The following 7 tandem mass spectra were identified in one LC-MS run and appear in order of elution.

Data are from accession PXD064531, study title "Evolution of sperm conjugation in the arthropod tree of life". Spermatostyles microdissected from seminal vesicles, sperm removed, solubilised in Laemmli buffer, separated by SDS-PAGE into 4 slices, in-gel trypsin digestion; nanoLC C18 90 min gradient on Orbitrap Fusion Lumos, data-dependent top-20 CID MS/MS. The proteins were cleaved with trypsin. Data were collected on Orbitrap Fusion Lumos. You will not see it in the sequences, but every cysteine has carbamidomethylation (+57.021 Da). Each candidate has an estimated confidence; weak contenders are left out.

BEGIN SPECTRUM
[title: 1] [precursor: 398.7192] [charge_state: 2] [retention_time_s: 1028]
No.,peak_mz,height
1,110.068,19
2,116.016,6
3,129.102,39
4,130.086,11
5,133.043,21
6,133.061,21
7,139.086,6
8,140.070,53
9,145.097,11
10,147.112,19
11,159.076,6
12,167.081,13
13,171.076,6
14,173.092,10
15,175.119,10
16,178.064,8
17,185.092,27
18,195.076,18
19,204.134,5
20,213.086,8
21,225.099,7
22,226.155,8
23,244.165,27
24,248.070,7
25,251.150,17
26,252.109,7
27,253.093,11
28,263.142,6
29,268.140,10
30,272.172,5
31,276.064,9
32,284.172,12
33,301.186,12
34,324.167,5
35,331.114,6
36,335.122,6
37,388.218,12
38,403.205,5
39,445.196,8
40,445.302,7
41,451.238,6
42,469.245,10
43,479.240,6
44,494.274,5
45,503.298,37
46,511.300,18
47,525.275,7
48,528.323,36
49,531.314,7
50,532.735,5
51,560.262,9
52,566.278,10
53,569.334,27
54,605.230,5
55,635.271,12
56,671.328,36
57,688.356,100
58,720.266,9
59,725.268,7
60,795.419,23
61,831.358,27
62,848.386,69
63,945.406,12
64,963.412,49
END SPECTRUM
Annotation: 147.112 -> y1 +K | 204.134 -> y2 +G | 301.186 -> y3 +P | 388.218 -> y4 +S | 525.275 -> y5 +H | 263.142 -> y5^2+ | 173.092 -> b2 +TA | 129.102 -> y1-H2O | 130.086 -> y1-NH3 | 145.097 -> a2 | 244.165 -> a3
Possible sequences: {"TAVHSPGK": "90%"}
Modified residues: none; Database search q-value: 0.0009

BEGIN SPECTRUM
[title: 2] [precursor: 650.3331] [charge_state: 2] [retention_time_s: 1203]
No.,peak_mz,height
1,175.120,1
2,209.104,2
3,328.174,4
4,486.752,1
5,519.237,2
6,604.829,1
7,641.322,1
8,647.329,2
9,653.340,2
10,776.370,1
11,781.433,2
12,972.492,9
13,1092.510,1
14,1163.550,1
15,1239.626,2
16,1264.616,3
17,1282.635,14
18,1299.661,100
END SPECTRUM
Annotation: 175.120 -> y1 +R | 519.237 -> y4 +PCS | 647.329 -> y5 +K | 776.370 -> y6 +E | 972.492 -> y8 +PV | 486.752 -> y8^2+ | 328.174 -> b4 | 653.340 -> b7 +PVE | 781.433 -> b8 +K | 641.322 -> parent-H2O^2+ | 1299.661 -> parent
Possible sequences: {"GGGRPVEKPCSR": "90%"}
Modified residues: only the fixed ones; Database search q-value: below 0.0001

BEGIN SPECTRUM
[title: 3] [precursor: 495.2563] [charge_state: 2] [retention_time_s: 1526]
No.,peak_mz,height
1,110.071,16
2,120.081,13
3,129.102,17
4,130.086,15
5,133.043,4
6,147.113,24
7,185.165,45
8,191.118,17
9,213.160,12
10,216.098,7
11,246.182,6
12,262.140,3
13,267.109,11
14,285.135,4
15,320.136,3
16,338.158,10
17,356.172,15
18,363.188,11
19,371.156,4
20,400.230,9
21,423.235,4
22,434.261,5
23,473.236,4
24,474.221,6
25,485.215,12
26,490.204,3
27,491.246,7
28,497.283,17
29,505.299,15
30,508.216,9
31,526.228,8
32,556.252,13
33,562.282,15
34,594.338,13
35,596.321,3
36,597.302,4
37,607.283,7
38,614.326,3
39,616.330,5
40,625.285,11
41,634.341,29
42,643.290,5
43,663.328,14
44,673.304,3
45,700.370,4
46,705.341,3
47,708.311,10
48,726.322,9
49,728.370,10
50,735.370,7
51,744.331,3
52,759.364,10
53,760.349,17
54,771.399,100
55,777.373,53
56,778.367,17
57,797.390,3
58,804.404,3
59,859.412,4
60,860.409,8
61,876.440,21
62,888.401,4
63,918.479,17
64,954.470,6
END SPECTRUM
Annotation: 147.113 -> y1 +K | 246.182 -> y2 +V | 434.261 -> y4 +ST | 505.299 -> y5 +A | 634.341 -> y6 +E | 771.399 -> y7 +H | 356.172 -> b3 +AFH | 485.215 -> b4 +E | 556.252 -> b5 +A | 643.290 -> b6 +S | 744.331 -> b7 +T | 129.102 -> y1-H2O | 130.086 -> y1-NH3 | 616.330 -> y6-H2O | 338.158 -> b3-H2O | 726.322 -> b7-H2O | 191.118 -> a2 | 267.109 -> internal HE | 285.135 -> internal FH | 110.071 -> imm. H | 120.081 -> imm. F
Possible sequences: {"AFHEASTVK": "99%"}
Modified residues: none; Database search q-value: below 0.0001
Likely co-fragmented peptide: IVNTAQTDK (2+), giving 213.160 -> b2 | 262.140 -> y2 | 363.188 -> y3 | 491.246 -> y4 | 562.282 -> y5 | 663.328 -> y6 | 777.373 -> y7 | 876.440 -> y8

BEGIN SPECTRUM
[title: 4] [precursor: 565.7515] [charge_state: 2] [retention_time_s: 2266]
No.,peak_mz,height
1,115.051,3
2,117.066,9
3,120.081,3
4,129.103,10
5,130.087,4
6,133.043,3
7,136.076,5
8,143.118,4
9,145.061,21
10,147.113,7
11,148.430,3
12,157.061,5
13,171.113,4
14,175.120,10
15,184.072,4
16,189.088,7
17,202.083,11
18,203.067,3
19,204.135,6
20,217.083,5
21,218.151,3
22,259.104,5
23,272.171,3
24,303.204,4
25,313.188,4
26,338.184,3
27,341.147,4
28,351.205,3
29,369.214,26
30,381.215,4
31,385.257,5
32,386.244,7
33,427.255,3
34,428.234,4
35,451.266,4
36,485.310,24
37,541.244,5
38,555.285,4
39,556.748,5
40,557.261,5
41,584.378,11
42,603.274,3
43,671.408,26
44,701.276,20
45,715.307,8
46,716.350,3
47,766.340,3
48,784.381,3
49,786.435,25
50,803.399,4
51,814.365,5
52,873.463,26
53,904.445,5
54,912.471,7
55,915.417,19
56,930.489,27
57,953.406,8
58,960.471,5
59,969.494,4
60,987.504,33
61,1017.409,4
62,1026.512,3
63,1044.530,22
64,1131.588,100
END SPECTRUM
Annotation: 147.113 -> y1 +K | 218.151 -> y2 +A | 381.215 -> y3 +Y | 541.244 -> y4 +C | 701.276 -> y5 +C | 814.365 -> y6 +I | 915.417 -> y7 +T | 129.103 -> y1-H2O | 130.087 -> y1-NH3 | 556.748 -> parent-H2O^2+ | 133.043 -> imm. C(cam) | 136.076 -> imm. Y
Possible sequences: {"QSTICCYAK": "90%"}
Modified residues: only the fixed ones; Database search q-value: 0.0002

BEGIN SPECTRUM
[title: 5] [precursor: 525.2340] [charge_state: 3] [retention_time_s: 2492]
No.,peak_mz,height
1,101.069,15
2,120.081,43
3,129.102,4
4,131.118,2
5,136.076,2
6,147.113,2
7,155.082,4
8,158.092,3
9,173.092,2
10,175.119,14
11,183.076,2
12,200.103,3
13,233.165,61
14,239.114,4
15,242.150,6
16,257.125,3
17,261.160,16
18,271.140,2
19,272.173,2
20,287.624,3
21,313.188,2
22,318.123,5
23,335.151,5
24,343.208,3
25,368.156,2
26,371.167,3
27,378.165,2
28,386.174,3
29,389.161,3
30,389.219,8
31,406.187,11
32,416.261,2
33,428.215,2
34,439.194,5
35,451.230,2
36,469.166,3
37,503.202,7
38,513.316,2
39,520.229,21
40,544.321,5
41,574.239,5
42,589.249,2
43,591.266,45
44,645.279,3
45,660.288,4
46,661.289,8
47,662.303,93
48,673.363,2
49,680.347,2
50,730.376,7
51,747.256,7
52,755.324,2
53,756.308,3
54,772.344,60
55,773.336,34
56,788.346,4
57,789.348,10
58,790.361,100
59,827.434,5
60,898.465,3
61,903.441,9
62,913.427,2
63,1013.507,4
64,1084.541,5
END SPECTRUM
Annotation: 175.119 -> y1 +R | 416.261 -> y3 +IQ | 544.321 -> y4 +Q | 673.363 -> y5 +E | 730.376 -> y6 +G | 827.434 -> y7 +P | 239.114 -> b2 +TH | 469.166 -> b4 +DD | 747.256 -> b6 +YD | 158.092 -> y1-NH3 | 136.076 -> imm. Y
Possible sequences: {"THDDYDPGEQIQR": "90%"}
Modified residues: none; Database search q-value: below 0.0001
Likely co-fragmented peptide: FLQAANACR (2+), giving 261.160 -> b2 | 335.151 -> y2 | 389.219 -> b3 | 406.187 -> y3 | 520.229 -> y4 | 591.266 -> y5 | 662.303 -> y6 | 790.361 -> y7 | 903.441 -> y8

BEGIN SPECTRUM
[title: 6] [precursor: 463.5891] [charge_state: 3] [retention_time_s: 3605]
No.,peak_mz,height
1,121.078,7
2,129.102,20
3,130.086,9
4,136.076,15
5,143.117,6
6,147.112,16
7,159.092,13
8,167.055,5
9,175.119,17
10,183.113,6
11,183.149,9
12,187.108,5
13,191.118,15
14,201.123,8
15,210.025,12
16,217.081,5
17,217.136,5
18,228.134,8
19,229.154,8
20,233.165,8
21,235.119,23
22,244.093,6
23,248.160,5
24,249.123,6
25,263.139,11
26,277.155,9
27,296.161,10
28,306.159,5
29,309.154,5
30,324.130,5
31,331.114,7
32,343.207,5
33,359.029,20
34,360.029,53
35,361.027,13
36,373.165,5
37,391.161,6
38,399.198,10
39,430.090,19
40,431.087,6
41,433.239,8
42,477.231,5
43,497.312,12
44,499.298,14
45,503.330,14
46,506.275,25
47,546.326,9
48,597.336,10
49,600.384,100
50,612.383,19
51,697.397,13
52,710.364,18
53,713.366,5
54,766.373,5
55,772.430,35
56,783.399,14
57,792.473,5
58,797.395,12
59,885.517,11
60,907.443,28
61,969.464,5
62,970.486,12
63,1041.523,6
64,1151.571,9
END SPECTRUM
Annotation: 175.119 -> y1 +R | 503.330 -> y4 +SLK | 600.384 -> y5 +P | 772.430 -> y7 +GD | 885.517 -> y8 +I | 228.134 -> b2 +LN | 697.397 -> y6-H2O | 391.161 -> internal NEF
Possible sequences: {"LNEFIGDPSLKR": "99%"}
Modified residues: none; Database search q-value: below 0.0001

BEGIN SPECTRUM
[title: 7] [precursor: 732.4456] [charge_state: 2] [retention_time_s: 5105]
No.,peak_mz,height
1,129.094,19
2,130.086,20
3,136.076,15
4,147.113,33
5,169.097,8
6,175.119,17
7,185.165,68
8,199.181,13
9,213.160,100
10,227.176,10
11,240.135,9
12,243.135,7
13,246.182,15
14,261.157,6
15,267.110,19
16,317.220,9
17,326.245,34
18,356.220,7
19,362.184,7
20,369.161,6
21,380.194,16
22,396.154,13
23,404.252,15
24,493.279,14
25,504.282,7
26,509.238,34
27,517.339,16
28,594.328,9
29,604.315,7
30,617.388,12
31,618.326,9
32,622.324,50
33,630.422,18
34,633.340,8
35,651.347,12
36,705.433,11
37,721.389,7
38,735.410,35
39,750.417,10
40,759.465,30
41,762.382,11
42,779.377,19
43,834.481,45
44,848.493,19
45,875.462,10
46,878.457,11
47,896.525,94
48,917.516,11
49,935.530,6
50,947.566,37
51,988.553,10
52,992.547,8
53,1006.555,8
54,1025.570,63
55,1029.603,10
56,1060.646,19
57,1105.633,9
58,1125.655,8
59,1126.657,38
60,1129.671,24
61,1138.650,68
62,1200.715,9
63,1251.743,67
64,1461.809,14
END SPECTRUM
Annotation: 147.113 -> y1 +K | 246.182 -> y2 +V | 317.220 -> y3 +A | 404.252 -> y4 +S | 517.339 -> y5 +L | 630.422 -> y6 +I | 759.465 -> y7 +E | 896.525 -> y8 +H | 1025.570 -> y9 +E | 1138.650 -> y10 +L | 1251.743 -> y11 +I | 213.160 -> b2 +LV | 326.245 -> b3 +I | 705.433 -> b6 +LEH | 834.481 -> b7 +E | 947.566 -> b8 +I | 1060.646 -> b9 +L | 130.086 -> y1-NH3 | 504.282 -> y9-H2O^2+ | 1129.671 -> b10-H2O | 1200.715 -> b11-H2O | 185.165 -> a2 | 199.181 -> internal IL-CO | 227.176 -> internal IL | 243.135 -> internal LE | 267.110 -> internal EH | 356.220 -> internal ILE | 362.184 -> internal LEH-H2O | 380.194 -> internal LEH | 396.154 -> internal EHE | 493.279 -> internal ILEH | 509.238 -> internal LEHE
Possible sequences: {"LVILEHEILSAVK": "99%"}
Modified residues: none; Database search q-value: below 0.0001